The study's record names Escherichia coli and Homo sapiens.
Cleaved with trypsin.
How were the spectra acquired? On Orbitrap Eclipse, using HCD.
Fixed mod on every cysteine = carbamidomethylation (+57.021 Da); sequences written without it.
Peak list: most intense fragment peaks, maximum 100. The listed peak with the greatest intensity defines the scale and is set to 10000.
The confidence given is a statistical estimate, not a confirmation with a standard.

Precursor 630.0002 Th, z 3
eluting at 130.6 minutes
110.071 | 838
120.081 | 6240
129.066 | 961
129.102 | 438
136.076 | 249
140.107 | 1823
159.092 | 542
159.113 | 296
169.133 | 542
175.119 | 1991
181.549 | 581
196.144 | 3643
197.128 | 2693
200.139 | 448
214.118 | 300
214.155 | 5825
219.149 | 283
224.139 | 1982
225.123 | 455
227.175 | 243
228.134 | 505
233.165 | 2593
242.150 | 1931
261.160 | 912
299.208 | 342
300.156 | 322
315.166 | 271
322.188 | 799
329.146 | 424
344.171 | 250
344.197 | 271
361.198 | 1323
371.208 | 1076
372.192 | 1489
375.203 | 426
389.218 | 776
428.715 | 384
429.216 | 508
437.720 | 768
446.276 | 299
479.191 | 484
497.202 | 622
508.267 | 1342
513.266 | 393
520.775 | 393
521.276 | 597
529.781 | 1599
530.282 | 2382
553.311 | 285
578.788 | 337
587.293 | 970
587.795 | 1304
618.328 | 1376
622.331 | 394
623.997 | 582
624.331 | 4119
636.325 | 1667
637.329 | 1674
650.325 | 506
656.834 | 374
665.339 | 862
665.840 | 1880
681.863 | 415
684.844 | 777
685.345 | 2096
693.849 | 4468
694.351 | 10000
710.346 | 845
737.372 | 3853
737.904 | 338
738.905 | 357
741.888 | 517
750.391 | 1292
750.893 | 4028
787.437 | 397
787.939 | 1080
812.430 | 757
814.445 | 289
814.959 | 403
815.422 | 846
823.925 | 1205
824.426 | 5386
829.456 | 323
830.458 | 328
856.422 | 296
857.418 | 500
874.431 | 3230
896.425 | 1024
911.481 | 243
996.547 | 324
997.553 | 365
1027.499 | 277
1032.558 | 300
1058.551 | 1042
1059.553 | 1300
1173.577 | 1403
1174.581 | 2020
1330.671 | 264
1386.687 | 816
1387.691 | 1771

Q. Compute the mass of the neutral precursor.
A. 1886.979 Da, found by subtracting 1.00728 from the m/z and multiplying the difference by 3.

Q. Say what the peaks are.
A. 110.071 imm H, 120.081 imm F, 159.092 imm W, 175.119 y1, 214.118 internal GGV, 214.155 a2, 224.139 b2-H2O, 225.123 b2-NH3, 228.134 internal LGG, 233.165 internal IF-CO, 242.150 b2, 261.160 internal IF, 300.156 internal DK[Propionyl], 322.188 internal K[Propionyl]H, 329.146 internal GGVD, 344.171 y2-NH3, 361.198 y2, 371.208 b3-H2O, 372.192 b3-NH3, 375.203 internal FLGG, 389.218 b3, 428.715 y6-H2O^2+, 437.720 y6^2+, 508.267 y3, 520.775 y7-H2O^2+, 529.781 y7^2+, 587.293 y8^2+, 587.795 y8^2+ iso1, 618.328 b11-NH3^2+, 623.997 parent-H2O^3+, 636.325 y4, 665.339 y10^2+, 681.863 b12-H2O^2+, 684.844 y11-H2O^2+, 693.849 y11^2+, 737.372 y5, 750.391 y12^2+, 812.430 b8-H2O, 823.925 y13^2+, 856.422 y6-H2O, 874.431 y6, 996.547 b9-H2O, 997.553 b9-H2O iso1, 1058.551 y7, 1059.553 y7 iso1, 1173.577 y8, 1174.581 y8 iso1, 1386.687 y11

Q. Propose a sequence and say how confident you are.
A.
1. QIFLGGVDK[Propionyl]HTQFWR	fairly high, 90%

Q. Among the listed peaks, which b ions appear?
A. b2 and b3.

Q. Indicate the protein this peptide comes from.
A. ADP/ATP translocase 3 (SLC25A6, P12236, Homo sapiens), residues 97 to 111.

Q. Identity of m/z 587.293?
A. Peak at m/z 587.293, assigned y8^2+: the last 8 residues (DKHTQFWR), charge 2+.

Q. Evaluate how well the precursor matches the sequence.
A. Against the calculated m/z of 630.0003, the error is -0.2 ppm.